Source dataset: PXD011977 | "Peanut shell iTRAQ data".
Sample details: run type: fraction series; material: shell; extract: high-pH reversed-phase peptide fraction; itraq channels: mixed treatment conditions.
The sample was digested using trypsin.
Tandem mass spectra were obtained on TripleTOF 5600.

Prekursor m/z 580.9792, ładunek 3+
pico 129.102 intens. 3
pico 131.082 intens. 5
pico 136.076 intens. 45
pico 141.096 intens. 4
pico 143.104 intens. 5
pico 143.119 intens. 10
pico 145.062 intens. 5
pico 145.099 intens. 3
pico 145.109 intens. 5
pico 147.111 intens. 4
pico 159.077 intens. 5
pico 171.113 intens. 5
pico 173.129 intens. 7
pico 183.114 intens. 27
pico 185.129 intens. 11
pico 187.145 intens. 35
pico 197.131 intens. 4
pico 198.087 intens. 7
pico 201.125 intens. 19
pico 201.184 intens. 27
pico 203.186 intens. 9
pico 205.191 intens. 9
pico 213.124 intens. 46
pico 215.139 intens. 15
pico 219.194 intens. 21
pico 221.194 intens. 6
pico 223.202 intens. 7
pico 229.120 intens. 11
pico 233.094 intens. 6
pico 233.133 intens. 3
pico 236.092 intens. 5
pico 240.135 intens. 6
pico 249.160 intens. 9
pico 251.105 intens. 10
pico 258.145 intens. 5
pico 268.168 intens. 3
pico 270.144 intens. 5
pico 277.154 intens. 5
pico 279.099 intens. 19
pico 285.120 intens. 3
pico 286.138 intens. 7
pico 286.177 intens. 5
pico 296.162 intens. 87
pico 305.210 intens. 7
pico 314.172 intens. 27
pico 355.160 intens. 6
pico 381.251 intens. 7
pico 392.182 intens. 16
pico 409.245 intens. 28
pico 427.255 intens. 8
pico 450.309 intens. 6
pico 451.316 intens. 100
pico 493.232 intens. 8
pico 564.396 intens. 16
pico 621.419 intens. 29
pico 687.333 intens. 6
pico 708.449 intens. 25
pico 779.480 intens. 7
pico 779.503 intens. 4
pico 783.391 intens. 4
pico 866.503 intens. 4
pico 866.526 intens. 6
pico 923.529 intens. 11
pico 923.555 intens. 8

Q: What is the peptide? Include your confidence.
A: [+42.0106]-AVTLYDLGSASGLK[+304.2054], probability 99%

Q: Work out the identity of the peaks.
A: int. SA-28 131.082, imm Y 136.076, int. LG-28 143.119, int. GS 145.062, int. SA 159.077, int. LG 171.113, int. VT-28 173.129, int. VT-18 183.114, a2 185.129, int. TL-28 187.145, int. TL-18 197.131, int. VT 201.125, b2 213.124, int. TL 215.139, int. DL 229.120, int. LGS-18 240.135, int. LY-28 249.160, int. YD-28 251.105, int. LGS 258.145, int. LY 277.154, int. YD 279.099, int. DLG 286.138, a3 286.177, b3-18 296.162, cleaved tag 305.210, b3 314.172, y5-18^2+ 381.251, int. LYD 392.182, b4-18 409.245, b4 427.255, y1 451.316, int. TLYD 493.232, y2 564.396, y3 621.419, b6-18 687.333, y4 708.449, y5 779.503, y6 866.526, y7 923.555

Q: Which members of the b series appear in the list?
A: b2, b3 and b4.